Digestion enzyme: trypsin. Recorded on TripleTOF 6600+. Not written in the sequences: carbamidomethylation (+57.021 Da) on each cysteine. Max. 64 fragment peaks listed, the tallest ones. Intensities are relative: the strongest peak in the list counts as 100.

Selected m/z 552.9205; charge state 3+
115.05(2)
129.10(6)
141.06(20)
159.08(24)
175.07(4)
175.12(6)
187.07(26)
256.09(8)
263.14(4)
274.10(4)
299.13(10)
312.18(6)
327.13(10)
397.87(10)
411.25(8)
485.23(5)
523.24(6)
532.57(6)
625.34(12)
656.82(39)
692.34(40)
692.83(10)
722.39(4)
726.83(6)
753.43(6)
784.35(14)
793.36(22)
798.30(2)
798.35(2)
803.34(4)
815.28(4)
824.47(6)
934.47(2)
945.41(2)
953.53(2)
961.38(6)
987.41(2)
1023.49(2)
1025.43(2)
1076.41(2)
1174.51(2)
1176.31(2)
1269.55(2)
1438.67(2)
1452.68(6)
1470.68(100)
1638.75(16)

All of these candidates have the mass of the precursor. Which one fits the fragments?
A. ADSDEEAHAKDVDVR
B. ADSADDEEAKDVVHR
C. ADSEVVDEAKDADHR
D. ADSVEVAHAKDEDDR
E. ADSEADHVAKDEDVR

B: ADSADDEEAKDVVHR. Counting the matched b and y ions gives 6 for A, 13 for B, 7 for C, 6 for D and 6 for E.

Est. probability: 0.99
Peak assignments:
159.08 → a2
175.12 → y1
187.07 → b2
256.09 → b3-H2O
274.10 → b3
312.18 → y2
327.13 → b4-H2O
411.25 → y3
625.34 → y5
656.82 → y11^2
692.34 → y12^2
726.83 → y13-H2O^2
753.43 → y6
784.35 → y14-H2O^2
793.36 → y14^2
815.28 → b8-H2O
824.47 → y7
953.53 → y8
1452.68 → y13-H2O
1470.68 → y13